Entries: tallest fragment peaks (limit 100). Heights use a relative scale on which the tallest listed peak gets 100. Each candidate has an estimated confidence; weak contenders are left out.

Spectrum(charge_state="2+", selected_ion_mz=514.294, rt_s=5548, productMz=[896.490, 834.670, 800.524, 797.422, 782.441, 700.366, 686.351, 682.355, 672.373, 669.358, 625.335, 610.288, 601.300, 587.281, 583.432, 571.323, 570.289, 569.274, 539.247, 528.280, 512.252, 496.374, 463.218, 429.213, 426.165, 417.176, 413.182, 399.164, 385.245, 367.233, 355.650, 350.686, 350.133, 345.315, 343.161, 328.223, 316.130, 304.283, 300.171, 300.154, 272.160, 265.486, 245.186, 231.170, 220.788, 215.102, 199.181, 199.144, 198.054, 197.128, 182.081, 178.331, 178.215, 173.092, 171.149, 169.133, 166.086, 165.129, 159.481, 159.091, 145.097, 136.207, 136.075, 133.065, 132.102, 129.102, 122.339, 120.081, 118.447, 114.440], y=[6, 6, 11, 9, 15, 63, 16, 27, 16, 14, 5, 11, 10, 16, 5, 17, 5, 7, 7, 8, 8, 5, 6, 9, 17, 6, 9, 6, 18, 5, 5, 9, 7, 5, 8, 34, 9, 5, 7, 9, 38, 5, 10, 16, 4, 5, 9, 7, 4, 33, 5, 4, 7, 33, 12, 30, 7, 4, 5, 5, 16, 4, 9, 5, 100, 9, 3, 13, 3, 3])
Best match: TAVIWEPVL
Est. probability: 0.99
Formula: C50H78N10O13
Monoisotopic mass: 1026.5750 Da
Matched intensity: 60%
Cleavages seen: 7 of 8
Source protein: Coronin-7 (CORO7, P57737)
Neutral mass: 1026.573 Da
Order not shown by the fragments: T1-A2
Annotation: 132.10 -> y1, 700.37 -> b6, 272.16 -> b3, 328.22 -> y3, 197.13 -> int PV, 173.09 -> b2, 169.13 -> int PV-CO, 682.36 -> b6-H2O, 385.25 -> b4, 571.32 -> b5, 145.10 -> a2, 231.17 -> y2, 672.37 -> a6, 429.21 -> int IWE, 413.18 -> int WEP, 316.13 -> int WE, 797.42 -> b7, 528.28 -> int VIWE, 512.25 -> int WEPV, 300.17 -> int IW, 896.49 -> b8, 625.34 -> y5-H2O, 367.23 -> b4-H2O, 159.09 -> immonium W

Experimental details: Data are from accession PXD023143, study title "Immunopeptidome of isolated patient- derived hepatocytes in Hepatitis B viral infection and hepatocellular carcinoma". Sample origin: Homo sapiens. Was there a digestion step? No, the peptides were measured without protease treatment. The instrument in this experiment was Orbitrap Fusion Lumos; ions were fragmented by HCD.